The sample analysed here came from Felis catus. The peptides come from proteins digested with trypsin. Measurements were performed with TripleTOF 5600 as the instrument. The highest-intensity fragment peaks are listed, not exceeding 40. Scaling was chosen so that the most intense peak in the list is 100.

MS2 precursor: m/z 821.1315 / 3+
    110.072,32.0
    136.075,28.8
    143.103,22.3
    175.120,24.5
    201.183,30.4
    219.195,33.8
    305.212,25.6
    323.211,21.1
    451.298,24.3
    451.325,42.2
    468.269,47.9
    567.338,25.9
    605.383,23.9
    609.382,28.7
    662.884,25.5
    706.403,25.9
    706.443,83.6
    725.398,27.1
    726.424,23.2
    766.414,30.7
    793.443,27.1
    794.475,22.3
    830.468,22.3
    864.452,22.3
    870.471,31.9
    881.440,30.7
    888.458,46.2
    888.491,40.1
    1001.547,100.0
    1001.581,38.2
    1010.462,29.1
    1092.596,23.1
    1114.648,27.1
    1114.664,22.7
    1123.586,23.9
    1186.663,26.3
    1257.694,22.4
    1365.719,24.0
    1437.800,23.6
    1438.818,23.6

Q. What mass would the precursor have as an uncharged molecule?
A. Taking the proton mass 1.00728 off the m/z and then multiplying by 3 gives 2460.373 Da.

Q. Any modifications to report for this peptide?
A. Yes, report an iTRAQ 8-plex tag on the N-terminus and an iTRAQ 8-plex tag on K19.

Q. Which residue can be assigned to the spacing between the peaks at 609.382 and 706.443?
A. Here the gap is 97.061, a match for proline (P) with its residue mass of 97.053.

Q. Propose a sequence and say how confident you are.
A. {"(+304.21)-YVASYLLAALGGNASPSAK(+304.21)": "99%"}

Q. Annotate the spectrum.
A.
136.075 → Imm-Y
305.212 → intact tag
451.325 → y(1)
468.269 → b(1)
567.338 → b(2)
609.382 → y(3)
706.443 → y(4)
870.471 → b(5)-H2O
888.491 → b(5)
1001.547 → b(6)
1092.596 → y(9)
1114.648 → b(7)

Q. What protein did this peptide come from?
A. Large ribosomal subunit protein P2 (RPLP2, A0ABI7W5F3), residues 3 to 21.

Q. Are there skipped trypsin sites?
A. None were missed.

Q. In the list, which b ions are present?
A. b1, b2, b5, b6 and b7.